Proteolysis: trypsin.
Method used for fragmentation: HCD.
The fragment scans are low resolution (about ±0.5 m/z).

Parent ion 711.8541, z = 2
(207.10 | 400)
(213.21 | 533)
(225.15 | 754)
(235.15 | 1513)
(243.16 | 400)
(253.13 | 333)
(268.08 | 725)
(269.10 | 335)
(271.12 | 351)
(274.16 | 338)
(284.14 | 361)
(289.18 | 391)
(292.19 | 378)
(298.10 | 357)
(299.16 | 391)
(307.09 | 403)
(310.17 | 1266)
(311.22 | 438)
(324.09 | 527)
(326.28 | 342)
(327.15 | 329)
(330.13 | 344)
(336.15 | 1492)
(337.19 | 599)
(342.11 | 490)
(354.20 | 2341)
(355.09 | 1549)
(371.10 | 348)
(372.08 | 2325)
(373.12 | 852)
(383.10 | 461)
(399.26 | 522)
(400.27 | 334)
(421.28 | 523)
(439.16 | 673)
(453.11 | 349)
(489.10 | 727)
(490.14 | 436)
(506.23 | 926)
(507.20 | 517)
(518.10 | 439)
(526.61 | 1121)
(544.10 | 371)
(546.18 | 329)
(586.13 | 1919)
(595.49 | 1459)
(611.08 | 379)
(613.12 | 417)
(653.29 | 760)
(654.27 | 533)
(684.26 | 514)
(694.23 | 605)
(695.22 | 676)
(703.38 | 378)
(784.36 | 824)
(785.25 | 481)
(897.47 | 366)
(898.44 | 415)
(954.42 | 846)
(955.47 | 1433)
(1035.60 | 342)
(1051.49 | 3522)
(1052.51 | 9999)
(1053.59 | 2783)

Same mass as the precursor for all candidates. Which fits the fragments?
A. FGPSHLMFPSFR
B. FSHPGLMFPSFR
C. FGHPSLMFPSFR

B, i.e. FSHPGLMFPSFR.

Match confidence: 99%
Fragment annotation:
* 506.23 = y4
* 653.29 = y5
* 784.36 = y6
* 897.47 = y7
* 954.42 = y8
* 1051.49 = y9
* 526.61 = y9^2+
* 235.15 = b2
* 372.08 = b3
* 354.20 = b3-H2O
* 207.10 = a2
* 373.12 = b3 M+1
* 785.25 = y6 M+1